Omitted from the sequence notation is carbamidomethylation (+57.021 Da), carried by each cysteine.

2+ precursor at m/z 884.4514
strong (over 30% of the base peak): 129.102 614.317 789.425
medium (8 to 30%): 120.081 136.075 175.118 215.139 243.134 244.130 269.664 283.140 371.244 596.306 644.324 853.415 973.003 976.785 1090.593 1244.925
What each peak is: y1 +R (175.118) | y7 (853.415) | b2 +LE (243.134) | b6 (614.317) | y7-CH4SO (789.425) | y10-CH4SO (1090.593) | b6-H2O (596.306) | a2 (215.139) | immonium F (120.081)
First choice: LEGDKASTLGFVDLM[+15.9949]R (confidence 90%)
Mods: oxidation on M15
Chemical formula: C76H126N20O26S
Calculated mass: 1766.8873 Da
Error: +0.5 ppm
Backbone bonds with an ion: 4 of 15
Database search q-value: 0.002
Protein match: Ribulose bisphosphate carboxylase large chain (cbbL, Q31NB3)
Measured neutral mass: 1766.888 Da
Residues whose order the peaks leave open: L1-E2, G3-A6, S7-L9, G10-M15

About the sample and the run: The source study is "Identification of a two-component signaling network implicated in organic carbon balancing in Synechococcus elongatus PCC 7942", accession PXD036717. Source organism: Synechococcus elongatus PCC 7942 = FACHB-805. Recorded for this sample: strain: PCC 7942; material: cells; genotype: sucrose export strain (CscB-SPS); extract: streptavidin-enriched biotinylated proteins; comparison: ManS-APEX2 bait versus parent strain without fusion. Protein digestion was performed with trypsin. The measurements were made on Q Exactive. Where isotope peaks gave a fragment's charge, it was converted to its singly charged m/z.